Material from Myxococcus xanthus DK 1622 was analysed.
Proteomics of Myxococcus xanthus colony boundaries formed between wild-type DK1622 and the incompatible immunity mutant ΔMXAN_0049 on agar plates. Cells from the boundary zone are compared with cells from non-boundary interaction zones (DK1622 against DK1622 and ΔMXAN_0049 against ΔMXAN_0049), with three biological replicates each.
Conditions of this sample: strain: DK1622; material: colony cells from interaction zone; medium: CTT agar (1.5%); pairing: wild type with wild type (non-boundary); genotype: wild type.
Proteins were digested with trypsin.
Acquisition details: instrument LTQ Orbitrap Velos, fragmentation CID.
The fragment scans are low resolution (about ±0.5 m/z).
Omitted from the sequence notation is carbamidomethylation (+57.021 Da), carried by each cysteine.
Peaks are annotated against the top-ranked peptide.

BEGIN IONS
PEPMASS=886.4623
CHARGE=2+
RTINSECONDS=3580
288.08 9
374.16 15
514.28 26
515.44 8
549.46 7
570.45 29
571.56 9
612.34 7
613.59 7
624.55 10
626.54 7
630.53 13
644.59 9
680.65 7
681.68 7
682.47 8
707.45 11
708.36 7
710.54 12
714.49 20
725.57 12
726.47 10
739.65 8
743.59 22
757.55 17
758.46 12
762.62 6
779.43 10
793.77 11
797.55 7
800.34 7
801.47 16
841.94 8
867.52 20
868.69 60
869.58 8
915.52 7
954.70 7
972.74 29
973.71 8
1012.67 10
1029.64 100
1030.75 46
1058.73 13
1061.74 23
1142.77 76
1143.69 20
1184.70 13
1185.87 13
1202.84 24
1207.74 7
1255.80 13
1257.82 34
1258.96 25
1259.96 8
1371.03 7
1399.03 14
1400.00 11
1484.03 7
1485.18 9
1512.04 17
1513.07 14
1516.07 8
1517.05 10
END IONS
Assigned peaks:
m/z 1029.64: y11
m/z 1142.77: y12
m/z 1030.75: y11 isotope
m/z 570.45: y5
m/z 972.74: y10
m/z 1202.84: b13
m/z 743.59: b7
m/z 714.49: y7
m/z 1143.69: y12 isotope
m/z 1512.04: b16
m/z 801.47: y8
m/z 374.16: y3 or a4
m/z 1513.07: b16 isotope
m/z 1399.03: b15
m/z 1255.80: y13
m/z 1184.70: b13-H2O
m/z 630.53: b6
m/z 1058.73: b11
m/z 725.57: b7-H2O
m/z 793.77: y16^2
m/z 1400.00: b15 isotope
m/z 1012.67: y11-NH3
m/z 288.08: b3
m/z 1485.18: y15
m/z 571.56: y5 isotope
m/z 973.71: y10 isotope
m/z 1484.03: a16
m/z 612.34: b6-H2O
m/z 800.34: b8
m/z 915.52: y9
m/z 613.59: b6-NH3
m/z 1371.03: y14
Top hit: VSTNDIIGGNSGSPVINK [99%]
Modifications: none
Molecular formula: C74H126N22O28
Theoretical neutral mass: 1770.9112 Da
Intensity explained: 59%
Bond coverage: 13 of 17
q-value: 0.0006
Protein match: Dipeptidyl-peptidase (MXAN_3774, Q1D5W7)
Neutral mass: 1770.910 Da